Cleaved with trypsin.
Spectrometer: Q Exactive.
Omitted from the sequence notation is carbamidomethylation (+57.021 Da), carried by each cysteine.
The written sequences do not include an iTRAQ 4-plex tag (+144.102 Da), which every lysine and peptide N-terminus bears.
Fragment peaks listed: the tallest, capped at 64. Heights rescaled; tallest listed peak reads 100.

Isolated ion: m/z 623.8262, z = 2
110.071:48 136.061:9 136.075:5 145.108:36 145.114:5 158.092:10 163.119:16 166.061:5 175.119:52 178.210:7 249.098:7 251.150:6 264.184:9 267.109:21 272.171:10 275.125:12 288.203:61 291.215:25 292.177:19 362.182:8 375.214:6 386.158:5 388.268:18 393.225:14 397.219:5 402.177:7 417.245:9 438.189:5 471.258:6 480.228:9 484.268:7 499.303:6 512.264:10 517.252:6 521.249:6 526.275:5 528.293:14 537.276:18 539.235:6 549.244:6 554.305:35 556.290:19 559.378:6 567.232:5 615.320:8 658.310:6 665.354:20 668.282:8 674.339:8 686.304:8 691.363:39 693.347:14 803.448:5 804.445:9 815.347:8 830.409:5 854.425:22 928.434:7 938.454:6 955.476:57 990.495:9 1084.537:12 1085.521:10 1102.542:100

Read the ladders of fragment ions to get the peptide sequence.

The precursor appears at m/z 623.8262 with charge 2+; its neutral mass is 1245.638 Da.

Reading the y ions from the C-terminus, with water plus a proton (19.018) as the start:
y1 175.119: +156.101 = R
y2 288.203: +113.084 = L/I
y3 417.245: +129.042 = E
y4 554.305: +137.060 = H
y5 691.363: +137.058 = H
y6 854.425: +163.062 = Y
y7 955.476: +101.051 = T
What remains between the final y ion and the whole peptide (MH+)? 291.17 = F with the terminal +144.10

b series read N-terminus first; origin at a proton (1.007):
b1 292.177: +291.170 = F with the terminal +144.10
b2 393.225: +101.048 = T
b3 556.290: +163.065 = Y
b4 693.347: +137.057 = H
b5 830.409: +137.062 = H
Between the last b ion and the whole peptide (MH+ - H2O): 398.23 = an unread stretch

The peptide assignment is FTYHHELR, for which the calculated mass is 1245.638 Da. Caveat: nothing in these steps tells L from I.

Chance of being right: 0.99
Fragment matches:
mz,ion
110.071,immonium H
136.075,immonium Y
145.108,whole tag
158.092,y1-NH3
175.119,y1
249.098,HE-H2O internal
264.184,a1
267.109,HE internal
275.125,HH internal
288.203,y2
292.177,b1
375.214,b2-H2O
393.225,b2
402.177,TYH internal
417.245,y3
438.189,YHH internal
480.228,b6^2
517.252,HHEL internal
528.293,a3
537.276,y4-NH3
539.235,TYHH internal
554.305,y4
556.290,b3
567.232,YHHE internal
665.354,a4
674.339,y5-NH3
691.363,y5
693.347,b4
830.409,b5
854.425,y6
938.454,y7-NH3
955.476,y7